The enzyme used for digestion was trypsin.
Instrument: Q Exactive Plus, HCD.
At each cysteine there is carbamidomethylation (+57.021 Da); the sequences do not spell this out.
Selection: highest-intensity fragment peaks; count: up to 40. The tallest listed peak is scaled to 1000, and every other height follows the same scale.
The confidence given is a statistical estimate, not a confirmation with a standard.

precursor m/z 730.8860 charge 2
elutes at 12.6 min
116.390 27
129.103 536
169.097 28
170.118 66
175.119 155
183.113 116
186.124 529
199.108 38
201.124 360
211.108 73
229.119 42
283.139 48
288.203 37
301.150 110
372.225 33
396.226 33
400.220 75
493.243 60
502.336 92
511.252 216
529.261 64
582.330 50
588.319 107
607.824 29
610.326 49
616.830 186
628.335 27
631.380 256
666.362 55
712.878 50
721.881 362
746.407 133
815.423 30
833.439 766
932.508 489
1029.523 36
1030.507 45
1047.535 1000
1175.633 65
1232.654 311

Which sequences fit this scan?
#1 EVGKDVSDEK(hib)LR (highly likely)

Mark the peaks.
y1 = 175.119; internal GK = 186.124; a2 = 201.124; b2-H2O = 211.108; b2 = 229.119; y2 = 288.203; internal GKD = 301.150; b4-H2O = 396.226; internal VGKD = 400.220; y3 = 502.336; b5-H2O = 511.252; b5 = 529.261; y9++ = 588.319; y10-H2O++ = 607.824; b6-H2O = 610.326; y10++ = 616.830; b6 = 628.335; y4 = 631.380; y11++ = 666.362; prec-H2O++ = 721.881; y5 = 746.407; y6-H2O = 815.423; y6 = 833.439; y7 = 932.508; y8-H2O = 1029.523; y8-NH3 = 1030.507; y8 = 1047.535; y9 = 1175.633; y10 = 1232.654

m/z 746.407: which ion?
m/z 746.407 is due to y5, that is, the last 5 residues (DEKLR), charge 1+.

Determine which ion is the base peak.
mz=1047.535; ion=y8; description=the last 8 residues (DVSDEKLR), charge 1+